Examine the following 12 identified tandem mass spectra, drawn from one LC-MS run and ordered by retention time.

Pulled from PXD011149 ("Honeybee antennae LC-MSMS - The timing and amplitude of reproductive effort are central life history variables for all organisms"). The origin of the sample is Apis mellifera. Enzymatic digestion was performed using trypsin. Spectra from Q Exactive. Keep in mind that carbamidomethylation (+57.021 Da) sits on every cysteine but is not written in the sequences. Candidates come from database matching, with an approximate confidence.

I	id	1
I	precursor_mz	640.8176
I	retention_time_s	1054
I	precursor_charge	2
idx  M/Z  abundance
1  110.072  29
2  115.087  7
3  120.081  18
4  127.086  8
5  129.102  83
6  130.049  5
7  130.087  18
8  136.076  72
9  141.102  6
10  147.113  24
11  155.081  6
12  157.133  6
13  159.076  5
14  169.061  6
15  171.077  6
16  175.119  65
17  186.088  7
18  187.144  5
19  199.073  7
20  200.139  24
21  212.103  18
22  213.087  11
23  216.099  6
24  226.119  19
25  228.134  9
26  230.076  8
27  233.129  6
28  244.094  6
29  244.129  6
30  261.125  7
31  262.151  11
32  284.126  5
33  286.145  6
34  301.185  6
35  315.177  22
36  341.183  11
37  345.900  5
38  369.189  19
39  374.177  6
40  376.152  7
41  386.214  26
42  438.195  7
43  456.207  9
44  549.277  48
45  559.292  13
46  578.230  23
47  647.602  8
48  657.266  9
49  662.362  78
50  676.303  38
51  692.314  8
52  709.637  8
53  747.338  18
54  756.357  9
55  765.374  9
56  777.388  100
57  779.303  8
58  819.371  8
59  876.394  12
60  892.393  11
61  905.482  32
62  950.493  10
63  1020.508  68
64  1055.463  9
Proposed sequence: YPDKDIYPNR, probability 99%
Annotation:
* 175.119 = y1
* 386.214 = y3
* 549.277 = y4
* 662.362 = y5
* 777.388 = y6
* 905.482 = y7
* 1020.508 = y8
* 559.292 = y9²⁺
* 261.125 = b2
* 376.152 = b3
* 369.189 = y3-NH3
* 233.129 = a2
* 212.103 = internal PN
* 213.087 = internal PD
* 244.129 = internal DK
* 341.183 = internal PDK
* 456.207 = internal PDKD
* 136.076 = immonium Y

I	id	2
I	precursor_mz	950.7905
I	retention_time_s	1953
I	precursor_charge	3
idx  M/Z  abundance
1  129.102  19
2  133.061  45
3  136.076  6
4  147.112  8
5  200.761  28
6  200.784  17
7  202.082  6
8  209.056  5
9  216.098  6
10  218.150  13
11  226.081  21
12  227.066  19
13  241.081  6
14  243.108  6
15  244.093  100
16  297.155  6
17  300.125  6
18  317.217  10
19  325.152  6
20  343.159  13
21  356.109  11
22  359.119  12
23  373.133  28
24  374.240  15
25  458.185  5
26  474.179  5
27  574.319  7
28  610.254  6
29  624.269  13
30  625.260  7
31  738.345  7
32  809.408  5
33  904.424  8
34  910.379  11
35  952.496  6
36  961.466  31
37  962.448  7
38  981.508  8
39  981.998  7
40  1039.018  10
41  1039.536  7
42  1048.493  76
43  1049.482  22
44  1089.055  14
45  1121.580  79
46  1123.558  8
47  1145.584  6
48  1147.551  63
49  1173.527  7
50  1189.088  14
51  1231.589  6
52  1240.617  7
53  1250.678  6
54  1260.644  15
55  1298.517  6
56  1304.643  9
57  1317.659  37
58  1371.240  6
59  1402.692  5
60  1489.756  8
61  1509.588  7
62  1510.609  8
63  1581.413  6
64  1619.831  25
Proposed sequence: DQETSNVDNEVIQEKPSKEEYAVAK, probability 90%
Annotation:
* 147.112 = y1
* 218.150 = y2
* 317.217 = y3
* 809.408 = y7
* 1121.580 = y10
* 981.508 = y17²⁺
* 1039.018 = y18²⁺
* 1145.584 = y20²⁺
* 1189.088 = y21²⁺
* 244.093 = b2
* 373.133 = b3
* 474.179 = b4
* 129.102 = y1-H2O
* 1489.756 = y13-NH3
* 226.081 = b2-H2O
* 227.066 = b2-NH3
* 356.109 = b3-NH3
* 216.098 = a2
* 325.152 = internal NEV-H2O
* 343.159 = internal NEV
* 359.119 = internal DNE
* 458.185 = internal VDNE
* 136.076 = immonium Y

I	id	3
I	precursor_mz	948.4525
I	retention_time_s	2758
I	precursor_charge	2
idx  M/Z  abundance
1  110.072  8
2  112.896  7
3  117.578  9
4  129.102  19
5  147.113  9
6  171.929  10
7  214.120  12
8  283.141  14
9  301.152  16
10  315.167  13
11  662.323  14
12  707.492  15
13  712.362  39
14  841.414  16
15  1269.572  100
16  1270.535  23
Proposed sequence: VNSVQVPTDDEPYASFK, probability 90%
Annotation:
* 147.113 = y1
* 841.414 = y7
* 1269.572 = y11
* 214.120 = b2
* 301.152 = b3
* 129.102 = y1-H2O
* 283.141 = b3-H2O
* 315.167 = internal SVQ

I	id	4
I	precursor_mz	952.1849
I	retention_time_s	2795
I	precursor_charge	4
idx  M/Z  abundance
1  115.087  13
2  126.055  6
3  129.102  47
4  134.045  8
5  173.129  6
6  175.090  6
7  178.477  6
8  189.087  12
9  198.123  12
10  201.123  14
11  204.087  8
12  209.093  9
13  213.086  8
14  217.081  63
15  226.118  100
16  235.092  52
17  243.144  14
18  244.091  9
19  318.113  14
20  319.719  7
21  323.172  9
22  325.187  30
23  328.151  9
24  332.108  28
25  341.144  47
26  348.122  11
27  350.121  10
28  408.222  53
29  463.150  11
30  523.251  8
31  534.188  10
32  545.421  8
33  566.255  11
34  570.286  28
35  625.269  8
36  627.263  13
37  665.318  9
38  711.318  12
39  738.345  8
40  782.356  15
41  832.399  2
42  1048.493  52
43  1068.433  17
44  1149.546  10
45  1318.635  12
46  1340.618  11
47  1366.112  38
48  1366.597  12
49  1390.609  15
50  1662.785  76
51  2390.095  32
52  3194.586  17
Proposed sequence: NKPTEPDVEDSKPPQPPSSEETPQDPQVTVAMDTD, probability 90%
Annotation:
* 134.045 = y1
* 235.092 = y2
* 350.121 = y3
* 243.144 = b2
* 570.286 = b5
* 782.356 = b7
* 1340.618 = b12
* 1662.785 = b15
* 2390.095 = b22
* 217.081 = y2-H2O
* 332.108 = y3-H2O
* 463.150 = y4-H2O
* 534.188 = y5-H2O
* 226.118 = b2-NH3
* 323.172 = b3-NH3
* 173.129 = internal VT-CO
* 201.123 = internal VT
* 213.086 = internal PD
* 244.091 = internal QD
* 318.113 = internal AMD
* 325.187 = internal PQV
* 328.151 = internal PTE
* 341.144 = internal PQD
* 348.122 = internal MDT
* 566.255 = internal PQDPQ
* 627.263 = internal PPSSEE

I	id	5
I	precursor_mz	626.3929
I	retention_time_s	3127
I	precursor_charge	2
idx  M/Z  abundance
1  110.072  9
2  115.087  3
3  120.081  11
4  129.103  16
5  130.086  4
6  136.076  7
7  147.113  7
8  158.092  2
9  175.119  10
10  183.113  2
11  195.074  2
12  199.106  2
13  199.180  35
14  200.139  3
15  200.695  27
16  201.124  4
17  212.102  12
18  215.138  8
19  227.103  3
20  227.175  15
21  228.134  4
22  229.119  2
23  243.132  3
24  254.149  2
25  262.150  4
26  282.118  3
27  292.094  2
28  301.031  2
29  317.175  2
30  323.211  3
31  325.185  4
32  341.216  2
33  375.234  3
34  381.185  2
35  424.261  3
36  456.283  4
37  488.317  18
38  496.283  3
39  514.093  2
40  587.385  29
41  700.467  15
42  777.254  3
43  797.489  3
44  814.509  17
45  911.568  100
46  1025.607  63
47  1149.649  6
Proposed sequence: IINPNIVLISR, probability 99%
Annotation:
* 175.119 = y1
* 262.150 = y2
* 375.234 = y3
* 488.317 = y4
* 587.385 = y5
* 700.467 = y6
* 814.509 = y7
* 911.568 = y8
* 456.283 = y8²⁺
* 1025.607 = y9
* 227.175 = b2
* 341.216 = b3
* 158.092 = y1-NH3
* 797.489 = y7-NH3
* 323.211 = b3-H2O
* 199.180 = a2
* 183.113 = internal IS-H2O
* 200.139 = internal IN-CO
* 201.124 = internal IS
* 212.102 = internal NP
* 228.134 = internal IN
* 325.185 = internal INP

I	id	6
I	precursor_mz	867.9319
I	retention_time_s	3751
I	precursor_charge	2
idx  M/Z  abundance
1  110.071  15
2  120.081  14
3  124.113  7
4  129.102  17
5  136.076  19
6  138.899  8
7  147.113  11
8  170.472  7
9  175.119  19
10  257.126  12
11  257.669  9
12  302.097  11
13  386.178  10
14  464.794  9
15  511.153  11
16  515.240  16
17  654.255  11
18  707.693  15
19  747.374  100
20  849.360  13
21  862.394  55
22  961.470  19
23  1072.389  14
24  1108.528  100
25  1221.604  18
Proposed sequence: AWQQIFVDGSGSNLGR, probability 90%
Annotation:
* 175.119 = y1
* 747.374 = y8
* 862.394 = y9
* 961.470 = y10
* 1108.528 = y11
* 1221.604 = y12
* 386.178 = b3
* 120.081 = immonium F

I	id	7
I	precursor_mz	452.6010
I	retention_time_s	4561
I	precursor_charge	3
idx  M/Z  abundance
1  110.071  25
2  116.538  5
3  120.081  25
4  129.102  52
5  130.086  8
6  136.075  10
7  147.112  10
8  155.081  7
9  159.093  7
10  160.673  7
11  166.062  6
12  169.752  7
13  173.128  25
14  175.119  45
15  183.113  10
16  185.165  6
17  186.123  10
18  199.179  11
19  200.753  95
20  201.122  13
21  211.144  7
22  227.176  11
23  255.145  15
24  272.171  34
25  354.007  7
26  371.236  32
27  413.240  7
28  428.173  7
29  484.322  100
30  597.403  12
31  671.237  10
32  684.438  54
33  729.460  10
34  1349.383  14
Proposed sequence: LSSDGVLSIIVPR, probability 99%
Annotation:
* 175.119 = y1
* 272.171 = y2
* 371.236 = y3
* 186.123 = y3²⁺
* 484.322 = y4
* 597.403 = y5
* 684.438 = y6
* 201.122 = b2
* 255.145 = y2-NH3
* 183.113 = b2-H2O
* 173.128 = a2
* 199.179 = internal II-CO
* 227.176 = internal II

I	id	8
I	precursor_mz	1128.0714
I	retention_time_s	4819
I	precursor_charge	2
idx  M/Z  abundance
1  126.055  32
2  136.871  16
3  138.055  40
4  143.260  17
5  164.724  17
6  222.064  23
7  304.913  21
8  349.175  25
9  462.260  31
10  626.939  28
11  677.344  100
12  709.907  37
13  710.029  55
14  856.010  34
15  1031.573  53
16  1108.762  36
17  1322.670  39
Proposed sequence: STLDNTTTVQYAGLISQLSDK, probability 90%
Annotation:
* 349.175 = y3
* 462.260 = y4
* 677.344 = y6
* 1031.573 = y10
* 1322.670 = y12

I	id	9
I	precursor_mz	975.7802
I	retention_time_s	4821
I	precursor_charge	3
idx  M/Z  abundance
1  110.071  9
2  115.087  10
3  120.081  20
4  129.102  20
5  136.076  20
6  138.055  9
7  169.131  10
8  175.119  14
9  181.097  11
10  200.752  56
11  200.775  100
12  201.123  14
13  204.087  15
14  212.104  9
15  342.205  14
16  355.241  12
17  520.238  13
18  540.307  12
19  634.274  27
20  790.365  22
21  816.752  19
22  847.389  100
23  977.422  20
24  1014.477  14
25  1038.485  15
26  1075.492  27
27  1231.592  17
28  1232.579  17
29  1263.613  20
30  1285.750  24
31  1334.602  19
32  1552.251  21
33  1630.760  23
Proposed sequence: YQDLIFPDEEETDVGVVEGGVGESGER, probability 90%
Annotation:
* 175.119 = y1
* 181.097 = y3²⁺
* 634.274 = y6
* 790.365 = y8
* 847.389 = y9
* 1075.492 = y11
* 1231.592 = y13
* 520.238 = b4
* 120.081 = immonium F
* 136.076 = immonium Y

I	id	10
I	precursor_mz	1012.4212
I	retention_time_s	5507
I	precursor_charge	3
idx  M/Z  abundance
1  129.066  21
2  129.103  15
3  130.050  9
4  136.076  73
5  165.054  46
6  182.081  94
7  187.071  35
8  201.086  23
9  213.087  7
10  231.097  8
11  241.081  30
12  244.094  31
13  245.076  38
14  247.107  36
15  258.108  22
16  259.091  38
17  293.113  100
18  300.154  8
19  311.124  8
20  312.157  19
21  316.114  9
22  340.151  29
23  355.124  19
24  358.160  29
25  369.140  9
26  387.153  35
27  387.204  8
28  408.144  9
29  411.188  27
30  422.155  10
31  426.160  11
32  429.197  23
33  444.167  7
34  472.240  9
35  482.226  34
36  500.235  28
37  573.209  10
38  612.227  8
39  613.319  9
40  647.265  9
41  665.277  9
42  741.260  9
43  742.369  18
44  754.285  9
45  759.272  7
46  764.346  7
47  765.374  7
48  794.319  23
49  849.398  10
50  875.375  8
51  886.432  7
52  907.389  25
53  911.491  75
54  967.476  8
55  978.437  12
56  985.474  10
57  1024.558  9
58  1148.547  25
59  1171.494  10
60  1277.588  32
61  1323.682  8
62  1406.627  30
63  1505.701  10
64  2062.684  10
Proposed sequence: EDLAALEKDYEEVGMDSAEGEGEGAEEY, probability 99%
Annotation:
* 182.081 = y1
* 311.124 = y2
* 754.285 = y7
* 245.076 = b2
* 358.160 = b3
* 429.197 = b4
* 500.235 = b5
* 613.319 = b6
* 985.474 = b9
* 1148.547 = b10
* 1277.588 = b11
* 1406.627 = b12
* 1505.701 = b13
* 293.113 = y2-H2O
* 422.155 = y3-H2O
* 340.151 = b3-H2O
* 411.188 = b4-H2O
* 482.226 = b5-H2O
* 967.476 = b9-H2O
* 472.240 = a5
* 129.066 = internal GA
* 187.071 = internal EG
* 201.086 = internal AE
* 231.097 = internal EE-CO
* 241.081 = internal EE-H2O
* 244.094 = internal GEG
* 258.108 = internal AEG
* 259.091 = internal EE
* 300.154 = internal DLA
* 316.114 = internal EGE
* 387.153 = internal AEGE
* 136.076 = immonium Y

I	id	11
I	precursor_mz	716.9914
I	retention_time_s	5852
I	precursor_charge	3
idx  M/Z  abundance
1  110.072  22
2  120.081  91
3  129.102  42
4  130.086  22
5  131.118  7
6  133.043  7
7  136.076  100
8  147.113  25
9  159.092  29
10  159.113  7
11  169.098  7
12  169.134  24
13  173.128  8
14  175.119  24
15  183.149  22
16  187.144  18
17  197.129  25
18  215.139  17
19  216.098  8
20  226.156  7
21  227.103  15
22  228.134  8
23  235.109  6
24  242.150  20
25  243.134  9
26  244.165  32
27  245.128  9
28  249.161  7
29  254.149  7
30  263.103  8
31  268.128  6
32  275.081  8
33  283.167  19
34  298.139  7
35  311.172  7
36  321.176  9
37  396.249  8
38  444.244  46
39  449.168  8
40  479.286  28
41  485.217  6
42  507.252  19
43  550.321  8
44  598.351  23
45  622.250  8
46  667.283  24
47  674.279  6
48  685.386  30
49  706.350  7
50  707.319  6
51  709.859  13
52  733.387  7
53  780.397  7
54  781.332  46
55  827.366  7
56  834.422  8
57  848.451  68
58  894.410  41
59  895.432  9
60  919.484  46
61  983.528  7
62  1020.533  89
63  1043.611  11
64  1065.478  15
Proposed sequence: FDGEVNSIETYLNCWSSK, probability 90%
Annotation:
* 147.113 = y1
* 321.176 = y3
* 507.252 = y4
* 667.283 = y5
* 781.332 = y6
* 894.410 = y7
* 263.103 = b2
* 449.168 = b4
* 129.102 = y1-H2O
* 130.086 = y1-NH3
* 245.128 = y4-H2O²⁺
* 235.109 = a2
* 120.081 = immonium F
* 133.043 = immonium C(cam)
* 136.076 = immonium Y
* 159.092 = immonium W

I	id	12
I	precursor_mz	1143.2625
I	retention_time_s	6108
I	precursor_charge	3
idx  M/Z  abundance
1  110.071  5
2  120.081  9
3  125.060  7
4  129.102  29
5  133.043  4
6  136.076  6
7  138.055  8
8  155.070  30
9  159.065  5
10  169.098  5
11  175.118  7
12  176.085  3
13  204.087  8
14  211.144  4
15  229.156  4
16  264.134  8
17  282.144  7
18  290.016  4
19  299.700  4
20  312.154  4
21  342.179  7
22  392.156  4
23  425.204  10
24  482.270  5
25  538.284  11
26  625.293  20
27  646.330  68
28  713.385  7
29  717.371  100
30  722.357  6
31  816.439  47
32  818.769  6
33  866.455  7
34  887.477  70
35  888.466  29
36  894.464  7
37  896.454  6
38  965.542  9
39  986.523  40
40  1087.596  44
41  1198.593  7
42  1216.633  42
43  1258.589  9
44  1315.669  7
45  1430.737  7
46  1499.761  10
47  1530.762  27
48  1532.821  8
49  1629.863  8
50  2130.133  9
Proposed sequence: LKPPFPADVGLFGCPTTVTNVETVAVAPTICR, probability 90%
Annotation:
* 175.118 = y1
* 646.330 = y5
* 717.371 = y6
* 816.439 = y7
* 887.477 = y8
* 1087.596 = y10
* 1216.633 = y11
* 1629.863 = y15
* 965.542 = b9
* 1499.761 = b14
* 169.098 = internal PA
* 342.179 = internal PPF
* 625.293 = internal PPFPAD
* 120.081 = immonium F
* 133.043 = immonium C(cam)